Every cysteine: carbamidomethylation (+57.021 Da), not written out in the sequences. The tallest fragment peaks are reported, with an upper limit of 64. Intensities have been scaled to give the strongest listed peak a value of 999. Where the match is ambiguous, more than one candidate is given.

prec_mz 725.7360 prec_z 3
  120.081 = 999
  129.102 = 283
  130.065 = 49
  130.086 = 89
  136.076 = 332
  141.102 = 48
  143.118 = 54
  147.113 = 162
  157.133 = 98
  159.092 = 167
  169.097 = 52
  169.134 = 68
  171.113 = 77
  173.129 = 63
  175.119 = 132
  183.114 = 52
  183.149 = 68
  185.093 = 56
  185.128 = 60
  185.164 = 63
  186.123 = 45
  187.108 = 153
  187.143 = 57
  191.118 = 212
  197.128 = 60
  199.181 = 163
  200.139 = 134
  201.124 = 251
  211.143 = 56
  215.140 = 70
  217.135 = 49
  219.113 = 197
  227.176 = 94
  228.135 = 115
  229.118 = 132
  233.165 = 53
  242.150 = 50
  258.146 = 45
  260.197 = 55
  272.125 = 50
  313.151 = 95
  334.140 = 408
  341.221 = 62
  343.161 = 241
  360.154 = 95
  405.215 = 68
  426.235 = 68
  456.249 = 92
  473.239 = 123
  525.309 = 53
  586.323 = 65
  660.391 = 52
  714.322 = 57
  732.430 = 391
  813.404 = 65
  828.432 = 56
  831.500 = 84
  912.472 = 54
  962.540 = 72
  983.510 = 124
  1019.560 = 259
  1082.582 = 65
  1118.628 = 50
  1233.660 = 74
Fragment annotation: 147.113 = y1, 813.404 = y8, 912.472 = y9, 983.510 = y10, 1082.582 = y11, 229.118 = b2, 343.161 = b3, 456.249 = b4, 129.102 = y1-H2O, 130.086 = y1-NH3, 186.123 = y2-H2O, 187.108 = y2-NH3, 962.540 = b10-H2O, 201.124 = a2
Likeliest peptide: DINLLVPSGALVAVVGHVGCGK
Chance of being right: 0.90
Mods: only the fixed ones; From protein: ATP binding cassette subfamily C member 3 (ABCC3, F1NM51)
Further peaks fit a co-eluting peptide: FADVGMVPFDLIK/2 at m/z 726.38, with 219.113 = b2, 260.197 = y2, 334.140 = b3, 732.430 = y6, 831.500 = y7, 1019.560 = y9, 1118.628 = y10, 1233.660 = y11

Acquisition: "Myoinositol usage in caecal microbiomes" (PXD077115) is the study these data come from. Organism: Gallus gallus. The study asks how gut bacteria of laying hens use myo-inositol, using anaerobic enrichment cultures from ileal and caecal digesta of three hens grown in minimal medium without myo-inositol, with unlabelled myo-inositol or with 13C-labelled myo-inositol. Cultures were sampled over a 36 h time course for metaproteomics with protein stable-isotope probing and 13C-NMR metabolomics. Recorded for this sample: material: enrichment culture cell pellet from caecal digesta; treatment: 13C-labelled myo-inositol, 1 mM; dose: 1 mM; time: 8 hour incubation; medium: anaerobic minimal medium, 39 °C. The protease here was trypsin. Recorded with HCD fragmentation (instrument: Q Exactive HF).